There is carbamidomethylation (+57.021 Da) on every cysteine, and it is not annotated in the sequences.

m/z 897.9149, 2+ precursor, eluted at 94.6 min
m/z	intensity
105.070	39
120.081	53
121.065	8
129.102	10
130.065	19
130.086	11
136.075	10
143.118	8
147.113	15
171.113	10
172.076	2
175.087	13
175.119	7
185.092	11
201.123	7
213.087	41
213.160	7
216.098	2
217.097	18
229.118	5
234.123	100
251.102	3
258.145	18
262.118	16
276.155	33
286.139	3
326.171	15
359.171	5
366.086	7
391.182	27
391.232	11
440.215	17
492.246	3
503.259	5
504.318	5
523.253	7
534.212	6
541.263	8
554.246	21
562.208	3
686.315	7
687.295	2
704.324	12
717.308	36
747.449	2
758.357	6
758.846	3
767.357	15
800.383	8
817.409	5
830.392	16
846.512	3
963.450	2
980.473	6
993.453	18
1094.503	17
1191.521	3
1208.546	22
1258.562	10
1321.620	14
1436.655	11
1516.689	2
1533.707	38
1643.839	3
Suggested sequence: NFPDLNTYIYYN[Deamidated]EK
Confidence: confident, 99%
Mods: deamidation on N12 | Theoretical neutral mass: 1793.8148 Da | Share of listed intensity explained: 74% | Backbone bonds with an ion: 12 of 13 | Neutral mass: 1793.815 Da
Marked peaks:
105.070	39	?
120.081	53	imm F
121.065	8	?
129.102	10	y(1)-18
130.065	19	?
130.086	11	y(1)-17
136.075	10	imm Y
143.118	8	?
147.113	15	y(1)
171.113	10	?
172.076	2	?
175.087	13	?
175.119	7	?
185.092	11	internal PD-28
201.123	7	internal DL-28
213.087	41	internal PD
213.160	7	?
216.098	2	internal NT
217.097	18	?
229.118	5	internal DL
234.123	100	a(2)
251.102	3	?
258.145	18	y(2)-18
262.118	16	b(2)
276.155	33	y(2)
286.139	3	?
326.171	15	internal PDL
359.171	5	b(3)
366.086	7	?
391.182	27	y(3)
391.232	11	?
440.215	17	internal YIY
492.246	3	internal LNTY
503.259	5	?
504.318	5	?
523.253	7	?
534.212	6	?
541.263	8	internal TYIY
554.246	21	y(4)
562.208	3	?
686.315	7	?
687.295	2	?
704.324	12	internal PDLNTY
717.308	36	y(5)
747.449	2	?
758.357	6	y(12)-18^2
758.846	3	y(12)-17^2
767.357	15	y(12)^2
800.383	8	?
817.409	5	?
830.392	16	y(6)
846.512	3	?
963.450	2	?
980.473	6	?
993.453	18	y(7)
1094.503	17	y(8)
1191.521	3	y(9)-17
1208.546	22	y(9)
1258.562	10	?
1321.620	14	y(10)
1436.655	11	y(11)
1516.689	2	y(12)-17
1533.707	38	y(12)
1643.839	3	?

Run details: The biological material was derived from Homo sapiens. For digestion, trypsin was used. Note that fragmentation was by HCD.